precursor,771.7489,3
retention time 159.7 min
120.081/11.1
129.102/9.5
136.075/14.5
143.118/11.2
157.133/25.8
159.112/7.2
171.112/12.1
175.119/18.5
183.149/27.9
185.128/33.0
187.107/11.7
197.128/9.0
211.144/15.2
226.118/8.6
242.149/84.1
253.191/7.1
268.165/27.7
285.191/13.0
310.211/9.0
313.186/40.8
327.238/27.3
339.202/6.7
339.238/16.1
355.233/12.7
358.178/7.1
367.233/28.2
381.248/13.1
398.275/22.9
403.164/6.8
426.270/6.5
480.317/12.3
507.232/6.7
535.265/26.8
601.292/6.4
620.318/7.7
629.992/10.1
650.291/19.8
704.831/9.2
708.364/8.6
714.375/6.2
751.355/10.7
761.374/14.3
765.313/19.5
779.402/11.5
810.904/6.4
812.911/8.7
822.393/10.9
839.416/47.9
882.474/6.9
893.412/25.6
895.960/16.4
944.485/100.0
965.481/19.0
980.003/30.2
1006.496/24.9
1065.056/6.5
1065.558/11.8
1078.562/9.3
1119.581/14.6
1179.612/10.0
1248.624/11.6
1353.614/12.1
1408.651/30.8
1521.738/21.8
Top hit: LAGLAPIGVIC(+57.02)EIIKDDGTMAR - 0.99
PTMs: carbamidomethylation on C11; Error: +0.7 ppm; Explained intensity: 75%; Bond coverage: 17 of 21; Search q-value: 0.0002; Measured neutral mass: 2312.225 Da; Stretches of unproven order: L1-A2, G18-A21
Fragment matches: y17^2 (944.49), b3 (242.15), y15^2 (839.42), internal-AGLA (313.19), b2 (185.13), y12 (1408.65), y18^2 (980.00), internal-PIGV (367.23), internal-PI-28 (183.15), internal-PIG (268.17), a4 (327.24), y5 (535.27), a2 (157.13), y8 (893.41), y9 (1006.50), a5 (398.28), y13 (1521.74), y6 (650.29), y7 (765.31), y1 (175.12), y16^2 (895.96), internal-PI (211.14), y10 (1119.58), y13^2 (761.37), b4 (355.23), internal-PIGVI (480.32), internal-GL (171.11), y20^2+i (1065.56), y11 (1248.62), internal-GL-28 (143.12), y12^2 (704.83), internal-IC(+57.02)E (403.16), internal-GLAP (339.20), b5 (426.27), y20^2 (1065.06), y14^2 (810.90)
Looks chimeric with: VVLYMPM(+15.99)IPEAAYAMLAC(+57.02)TR/3 at m/z 772.71, with y4 (507.23), y5 (620.32), y6 (751.36), y7 (822.39)

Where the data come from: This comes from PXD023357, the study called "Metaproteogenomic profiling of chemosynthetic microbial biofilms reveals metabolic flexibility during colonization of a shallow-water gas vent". Digestion enzyme: trypsin.